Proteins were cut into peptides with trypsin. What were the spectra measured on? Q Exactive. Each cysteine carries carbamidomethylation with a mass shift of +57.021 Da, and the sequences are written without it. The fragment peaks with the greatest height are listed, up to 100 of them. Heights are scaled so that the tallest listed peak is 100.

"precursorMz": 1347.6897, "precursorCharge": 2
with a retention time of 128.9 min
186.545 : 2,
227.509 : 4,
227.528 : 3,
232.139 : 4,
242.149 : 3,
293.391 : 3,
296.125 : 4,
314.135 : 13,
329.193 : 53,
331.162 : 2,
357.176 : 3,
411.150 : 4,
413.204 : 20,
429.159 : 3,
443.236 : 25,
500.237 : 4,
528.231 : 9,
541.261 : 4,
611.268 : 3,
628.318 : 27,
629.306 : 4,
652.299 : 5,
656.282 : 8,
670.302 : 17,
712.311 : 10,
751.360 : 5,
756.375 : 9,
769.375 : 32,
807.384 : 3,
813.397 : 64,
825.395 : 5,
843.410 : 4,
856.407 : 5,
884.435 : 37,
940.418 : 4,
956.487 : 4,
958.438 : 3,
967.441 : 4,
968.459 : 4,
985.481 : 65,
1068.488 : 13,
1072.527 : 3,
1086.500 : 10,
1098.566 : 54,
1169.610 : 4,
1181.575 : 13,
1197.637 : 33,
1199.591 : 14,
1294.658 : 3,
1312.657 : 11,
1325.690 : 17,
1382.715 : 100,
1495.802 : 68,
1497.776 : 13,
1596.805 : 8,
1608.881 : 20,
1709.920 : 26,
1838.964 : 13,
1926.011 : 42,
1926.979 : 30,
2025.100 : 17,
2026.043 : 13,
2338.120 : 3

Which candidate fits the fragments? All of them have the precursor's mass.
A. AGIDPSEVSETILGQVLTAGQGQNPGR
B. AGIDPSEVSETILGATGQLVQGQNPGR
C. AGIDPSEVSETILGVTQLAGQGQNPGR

A, i.e. AGIDPSEVSETILGQVLTAGQGQNPGR. Compare the matched b and y ions: 29 for A, 23 for B and 25 for C.

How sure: 99%
Assigned peaks:
* 232.139 = y2
* 329.193 = y3
* 443.236 = y4
* 628.318 = y6
* 756.375 = y7
* 813.397 = y8
* 884.435 = y9
* 985.481 = y10
* 1098.566 = y11
* 1197.637 = y12
* 1325.690 = y13
* 1382.715 = y14
* 1495.802 = y15
* 1608.881 = y16
* 1838.964 = y18
* 1926.011 = y19
* 2025.100 = y20
* 1169.610 = y23(2+)
* 242.149 = b3
* 357.176 = b4
* 541.261 = b6
* 670.302 = b7
* 769.375 = b8
* 856.407 = b9
* 1086.500 = b11
* 1199.591 = b12
* 1312.657 = b13
* 1596.805 = b16
* 1709.920 = b17
* 968.459 = y10-NH3
* 652.299 = b7-H2O
* 751.360 = b8-H2O
* 967.441 = b10-H2O
* 1068.488 = b11-H2O
* 1181.575 = b12-H2O
* 1294.658 = b13-H2O
* 296.125 = PSE-H2O internal
* 314.135 = PSE internal
* 413.204 = IDPS internal
* 429.159 = DPSE internal
* 500.237 = PSEVS internal